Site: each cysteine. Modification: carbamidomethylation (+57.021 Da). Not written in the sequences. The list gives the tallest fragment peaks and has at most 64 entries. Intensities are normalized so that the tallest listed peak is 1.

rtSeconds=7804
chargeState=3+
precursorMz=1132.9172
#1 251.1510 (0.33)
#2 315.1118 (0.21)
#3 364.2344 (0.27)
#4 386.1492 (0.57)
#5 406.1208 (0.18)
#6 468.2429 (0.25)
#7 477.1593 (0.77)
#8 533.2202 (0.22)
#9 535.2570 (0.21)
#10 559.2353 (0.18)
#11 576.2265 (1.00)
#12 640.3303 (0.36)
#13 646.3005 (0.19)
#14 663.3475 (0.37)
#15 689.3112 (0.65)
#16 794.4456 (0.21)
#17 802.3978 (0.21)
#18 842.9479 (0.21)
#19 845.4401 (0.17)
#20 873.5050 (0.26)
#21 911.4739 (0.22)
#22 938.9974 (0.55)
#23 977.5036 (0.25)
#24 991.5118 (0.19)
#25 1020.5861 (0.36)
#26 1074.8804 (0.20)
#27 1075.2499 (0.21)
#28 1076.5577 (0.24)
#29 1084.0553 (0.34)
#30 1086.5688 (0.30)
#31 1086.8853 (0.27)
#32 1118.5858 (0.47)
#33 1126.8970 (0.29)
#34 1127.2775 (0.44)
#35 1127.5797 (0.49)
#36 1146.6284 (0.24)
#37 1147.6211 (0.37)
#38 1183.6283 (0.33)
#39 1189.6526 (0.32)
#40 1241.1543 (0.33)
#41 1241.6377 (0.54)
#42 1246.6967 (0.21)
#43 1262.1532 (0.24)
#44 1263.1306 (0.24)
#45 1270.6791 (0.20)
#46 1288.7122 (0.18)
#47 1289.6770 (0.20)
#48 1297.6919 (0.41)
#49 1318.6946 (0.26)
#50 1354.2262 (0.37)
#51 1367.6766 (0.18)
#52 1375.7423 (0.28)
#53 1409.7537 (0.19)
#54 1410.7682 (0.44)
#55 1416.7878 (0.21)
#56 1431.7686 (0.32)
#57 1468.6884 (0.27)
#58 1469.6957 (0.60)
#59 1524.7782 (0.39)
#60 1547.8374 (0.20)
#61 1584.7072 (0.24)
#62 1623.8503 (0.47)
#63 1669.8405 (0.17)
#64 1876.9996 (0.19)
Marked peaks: 535.2570 [y(4)], 663.3475 [y(5) +K], 977.5036 [y(8) +NTV], 1076.5577 [y(9) +V], 1189.6526 [y(10) +L], 1288.7122 [y(11) +V], 1416.7878 [y(12) +Q], 1547.8374 [y(13) +M], 842.9479 [y(14)(2+) +H], 911.4739 [y(15)(2+) +H], 1127.5797 [y(19)(2+)], 1263.1306 [y(21)(2+) +DK[Formyl]], 533.2202 [b(5)], 646.3005 [b(6) +L], 1367.6766 [b(24)(2+)], 1431.7686 [b(25)(2+) +K], 845.4401 [y(7)-H2O], 1118.5858 [y(19)-H2O(2+)], 1126.8970 [precursor-H2O(3+)]
Ranked matches:
1. MACAVLLLDK[Formyl]AP[Oxidation]TFHHMQVLVNTVKQEMK: outside chance
2. MACAVLLLDK[Formyl]APTFHHM[Oxidation]QVLVNTVKQEMK: outside chance
These differ only in where the modification sits.

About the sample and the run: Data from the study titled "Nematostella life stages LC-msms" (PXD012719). Biological source: Nematostella vectensis. Protein digestion was performed with trypsin. Which instrument and fragmentation? Q Exactive and HCD.